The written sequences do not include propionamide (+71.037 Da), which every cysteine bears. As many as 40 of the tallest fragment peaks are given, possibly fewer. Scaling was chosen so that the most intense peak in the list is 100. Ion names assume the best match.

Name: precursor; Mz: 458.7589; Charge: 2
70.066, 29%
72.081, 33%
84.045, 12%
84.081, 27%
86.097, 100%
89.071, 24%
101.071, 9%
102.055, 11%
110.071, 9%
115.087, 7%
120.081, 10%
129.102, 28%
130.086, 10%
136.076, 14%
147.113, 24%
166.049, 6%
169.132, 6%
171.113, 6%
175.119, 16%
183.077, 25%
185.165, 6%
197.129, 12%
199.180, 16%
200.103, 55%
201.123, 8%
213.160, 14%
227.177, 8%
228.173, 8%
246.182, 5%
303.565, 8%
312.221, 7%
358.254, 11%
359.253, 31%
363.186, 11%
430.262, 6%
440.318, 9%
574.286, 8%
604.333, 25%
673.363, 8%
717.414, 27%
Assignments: y1 at 147.113 | y3 at 363.186 | y6 at 604.333 | y7 at 717.414 | b2 at 200.103 | y1-H2O at 129.102 | y1-NH3 at 130.086 | b2-NH3 at 183.077 | int. LG at 171.113 | int. IS at 201.123 | Imm-E-H2O at 84.045 | Imm-K-NH3 at 84.081 | Imm-L/I at 86.097 | Imm-Q at 101.071 | Imm-E at 102.055
Suggested sequence: AQLGAISEK
Reliability: secure, 99%
Mods: none; Chemical formula: C39H69N11O14; Calculated monoisotopic mass: 915.5025 Da; Precursor error: +0.8 ppm; Explained intensity: 55%; Bond coverage: 4 of 8; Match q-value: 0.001; Measured neutral mass: 915.503 Da; Residues whose order the peaks leave open: A1-Q2, G4-I6, S7-E8

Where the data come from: Source organism: Bos taurus. Recorded for this sample: strain: German Holstein; material: kidney cortex and medulla; medium: total mixed ration, 15% crude protein. Proteins were digested with trypsin. The mass spectrometer used for acquisition was Q Exactive HF.